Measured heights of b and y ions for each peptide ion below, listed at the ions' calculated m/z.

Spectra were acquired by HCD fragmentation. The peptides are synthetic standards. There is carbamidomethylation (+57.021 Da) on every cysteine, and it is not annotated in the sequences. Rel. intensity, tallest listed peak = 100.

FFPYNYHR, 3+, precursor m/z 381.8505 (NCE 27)
-----
175.119(27) [y1]
295.144(18) [b2]
312.178(16) [y2]
376.677(14) [y5(2+)]
425.204(99) [y6(2+)]
475.241(24) [y3]
498.738(5) [y7(2+)]
589.284(99) [y4]
752.347(100) [y5]
849.400(5) [y6]
-----

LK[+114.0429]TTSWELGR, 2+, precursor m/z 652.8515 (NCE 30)
-----
175.119(3) [y1]
232.140(6) [y2]
345.224(7) [y3]
356.229(14) [b2]
457.277(8) [b3]
474.267(6) [y4]
558.325(2) [b4]
596.309(18) [y9(2+)]
645.357(2) [b5]
660.346(9) [y5]
747.378(13) [y6]
848.426(29) [y7]
949.474(100) [y8]
960.479(2) [b7]
1191.612(3) [y9]
-----

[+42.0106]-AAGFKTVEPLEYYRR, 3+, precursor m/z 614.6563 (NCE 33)
-----
175.119(28) [y1]
185.092(34) [b2]
242.114(61) [b3]
329.177(15) [y4(2+)]
393.698(2) [y5(2+)]
472.248(8) [b9(2+)]
494.283(2) [y3]
498.767(66) [y7(2+)]
563.288(13) [y8(2+)]
612.822(30) [y9(2+)]
618.325(5) [b6]
657.347(6) [y4]
663.346(100) [y10(2+)]
717.393(3) [b7]
727.394(53) [y11(2+)]
786.389(3) [y5]
800.928(16) [y12(2+)]
829.438(22) [y13(2+)]
846.436(5) [b8]
864.957(8) [y14(2+)]
996.526(7) [y7]
-----

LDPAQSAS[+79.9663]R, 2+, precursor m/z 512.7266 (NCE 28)
-----
175.119(6) [y1]
229.118(23) [b2]
326.171(2) [b3]
397.208(4) [b4]
398.671(100) [y7(2+)]
456.185(8) [y8(2+)]
500.186(5) [y4]
525.267(3) [b5]
628.245(2) [y5]
796.335(35) [y7]
911.362(3) [y8]
-----

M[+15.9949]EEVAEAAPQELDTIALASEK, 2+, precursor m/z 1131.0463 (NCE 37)
-----
147.113(6) [y1]
276.155(4) [y2]
277.085(70) [b2]
363.187(17) [y3]
406.128(100) [b3]
434.225(18) [y4]
505.196(24) [b4]
547.309(16) [y5]
576.233(9) [b5]
618.346(31) [y6]
705.276(5) [b6]
731.430(8) [y7]
776.313(4) [b7]
832.477(13) [y8]
847.350(1) [b8]
947.504(8) [y9]
1060.589(5) [y10]
1189.631(3) [y11]
1414.742(18) [y13]
1485.780(5) [y14]
1556.817(2) [y15]
1685.859(1) [y16]
-----

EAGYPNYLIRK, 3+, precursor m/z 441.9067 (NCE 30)
-----
147.113(3) [y1]
201.087(1) [b2]
303.214(4) [y2]
346.726(1) [y5(2+)]
403.748(5) [y6(2+)]
416.298(11) [y3]
452.274(100) [y7(2+)]
529.382(14) [y4]
533.806(4) [y8(2+)]
562.317(5) [y9(2+)]
692.445(22) [y5]
806.488(22) [y6]
903.541(11) [y7]
-----

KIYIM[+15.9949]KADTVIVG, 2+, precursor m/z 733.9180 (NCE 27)
-----
175.108(22) [y2]
518.334(22) [b4]
590.326(67) [b10(2+)]
646.868(100) [b11(2+)]
665.369(11) [b5]
696.402(44) [b12(2+)]
1179.644(22) [b10]
-----

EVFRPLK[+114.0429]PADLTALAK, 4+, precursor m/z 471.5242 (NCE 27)
-----
147.113(19) [y1]
166.121(2) [y3(2+)]
201.639(5) [y4(2+)]
218.150(39) [y2]
229.118(9) [b2]
252.163(15) [y5(2+)]
308.705(4) [y6(2+)]
331.234(42) [y3]
402.271(96) [y4]
450.263(34) [y9(2+)]
451.270(4) [y12(3+)]
503.319(100) [y5]
532.288(4) [b4]
552.326(7) [y14(3+)]
571.332(14) [y10(2+)]
576.830(3) [b9(2+)]
627.874(2) [y11(2+)]
634.343(4) [b10(2+)]
676.401(11) [y12(2+)]
690.885(3) [b11(2+)]
731.430(21) [y7]
802.467(8) [y8]
899.520(24) [y9]
984.562(4) [b7]
-----